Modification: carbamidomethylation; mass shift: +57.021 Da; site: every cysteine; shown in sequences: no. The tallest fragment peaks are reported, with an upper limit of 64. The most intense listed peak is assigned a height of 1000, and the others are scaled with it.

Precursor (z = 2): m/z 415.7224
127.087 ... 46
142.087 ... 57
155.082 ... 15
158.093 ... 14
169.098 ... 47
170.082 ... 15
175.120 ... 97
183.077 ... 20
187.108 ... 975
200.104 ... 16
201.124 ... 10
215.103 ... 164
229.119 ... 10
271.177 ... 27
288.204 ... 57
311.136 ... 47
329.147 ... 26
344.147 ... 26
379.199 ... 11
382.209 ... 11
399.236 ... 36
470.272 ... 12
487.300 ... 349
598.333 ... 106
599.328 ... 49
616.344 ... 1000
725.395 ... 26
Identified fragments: {"158.093": "y(1)-NH3", "175.120": "y(1)", "187.108": "a(2)", "200.104": "int. AQ", "201.124": "int. VE-CO", "215.103": "b(2)", "229.119": "int. VE", "271.177": "y(2)-NH3", "288.204": "y(2)", "311.136": "int. EAQ-H2O", "329.147": "int. EAQ", "344.147": "b(3)", "399.236": "y(3)-NH3", "470.272": "y(4)-NH3", "487.300": "y(4)", "598.333": "y(5)-H2O", "616.344": "y(5)"}
Match: DVEAQLR - 0.95
Mods: none
Elemental formula: C34H59N11O13
Monoisotopic mass: 829.4294 Da
From protein: Baculoviral IAP repeat-containing protein 7 (BIRC7, Q96CA5)
Residues: 238-244
Precursor neutral mass: 829.430 Da

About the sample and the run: Species: Homo sapiens. The protein sample was treated with trypsin for digestion. Fragmentation mode: HCD.